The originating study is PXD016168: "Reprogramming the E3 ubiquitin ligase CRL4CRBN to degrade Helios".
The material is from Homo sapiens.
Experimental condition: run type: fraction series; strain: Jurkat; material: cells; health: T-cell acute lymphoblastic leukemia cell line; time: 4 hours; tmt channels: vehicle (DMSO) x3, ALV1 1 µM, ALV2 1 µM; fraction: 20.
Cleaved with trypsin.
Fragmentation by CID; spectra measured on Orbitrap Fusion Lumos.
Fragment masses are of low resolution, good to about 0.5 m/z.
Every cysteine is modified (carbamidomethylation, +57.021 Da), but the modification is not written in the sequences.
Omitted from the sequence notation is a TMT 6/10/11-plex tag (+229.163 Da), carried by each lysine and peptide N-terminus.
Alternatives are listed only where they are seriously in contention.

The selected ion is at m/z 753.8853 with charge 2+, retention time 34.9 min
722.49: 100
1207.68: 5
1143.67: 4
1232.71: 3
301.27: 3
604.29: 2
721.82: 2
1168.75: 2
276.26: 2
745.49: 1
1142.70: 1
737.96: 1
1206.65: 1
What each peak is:
301.27,b1
276.26,y2
1206.65,y11
Call: APM(+15.99)AAQGMVETR [unlikely] or APMAAQGM(+15.99)VETR [unlikely]
Precursor neutral mass: 1505.756 Da